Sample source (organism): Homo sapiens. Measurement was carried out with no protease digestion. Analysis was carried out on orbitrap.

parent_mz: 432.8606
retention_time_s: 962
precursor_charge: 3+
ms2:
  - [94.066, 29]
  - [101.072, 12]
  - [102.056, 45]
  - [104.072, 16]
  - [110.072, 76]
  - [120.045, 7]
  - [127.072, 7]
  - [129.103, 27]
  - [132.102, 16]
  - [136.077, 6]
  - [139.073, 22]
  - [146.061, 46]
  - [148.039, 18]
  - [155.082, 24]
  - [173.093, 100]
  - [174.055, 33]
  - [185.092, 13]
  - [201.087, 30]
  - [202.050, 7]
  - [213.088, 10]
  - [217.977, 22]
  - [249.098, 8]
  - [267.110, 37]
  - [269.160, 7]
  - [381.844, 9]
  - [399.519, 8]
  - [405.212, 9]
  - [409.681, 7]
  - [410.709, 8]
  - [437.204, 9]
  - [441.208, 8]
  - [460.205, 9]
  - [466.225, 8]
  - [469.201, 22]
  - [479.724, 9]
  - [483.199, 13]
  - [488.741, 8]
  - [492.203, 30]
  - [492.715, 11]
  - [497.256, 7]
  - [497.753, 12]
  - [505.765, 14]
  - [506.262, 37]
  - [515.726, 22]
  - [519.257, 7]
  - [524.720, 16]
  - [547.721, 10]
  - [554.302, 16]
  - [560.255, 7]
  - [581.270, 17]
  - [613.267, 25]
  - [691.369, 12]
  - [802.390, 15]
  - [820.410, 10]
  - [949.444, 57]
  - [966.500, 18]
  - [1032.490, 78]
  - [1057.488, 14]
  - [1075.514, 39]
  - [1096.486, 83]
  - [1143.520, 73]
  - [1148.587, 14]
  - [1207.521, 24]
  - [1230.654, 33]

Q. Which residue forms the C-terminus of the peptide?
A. Leucine or isoleucine (L/I).

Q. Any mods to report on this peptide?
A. Yes: oxidation on M3.

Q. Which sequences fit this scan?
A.
- AEM(ox)EEHREHI - 0.99

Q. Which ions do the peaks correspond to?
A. a2 at 173.093 | y8 at 1096.486 | y8-CH4SO at 1032.490 | Imm-H at 110.072 | y7 at 949.444 | Imm-E at 102.056 | b2 at 201.087 | y9^2 at 613.267 | y9-H2O at 1207.521 | y9-CH4SO^2 at 581.270 | y1 at 132.102 | y4 at 554.302 | y6-H2O at 802.390 | y5 at 691.369 | y6 at 820.410 | y7-H2O^2 at 466.225 | y6^2 at 410.709 | y2 at 269.160

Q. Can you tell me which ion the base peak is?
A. Identity of m/z 173.093: a2 - the first 2 residues (AE), charge 1+, minus CO.

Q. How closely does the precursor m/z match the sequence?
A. The theoretical m/z is 432.8594, which gives an error of +2.7 ppm.

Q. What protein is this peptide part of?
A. Eukaryotic translation initiation factor 4 gamma 1 (EIF4G1, Q04637), residues 1009 to 1018.

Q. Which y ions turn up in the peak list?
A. y1, y2, y4, y5, y6, y7, y8 and y9.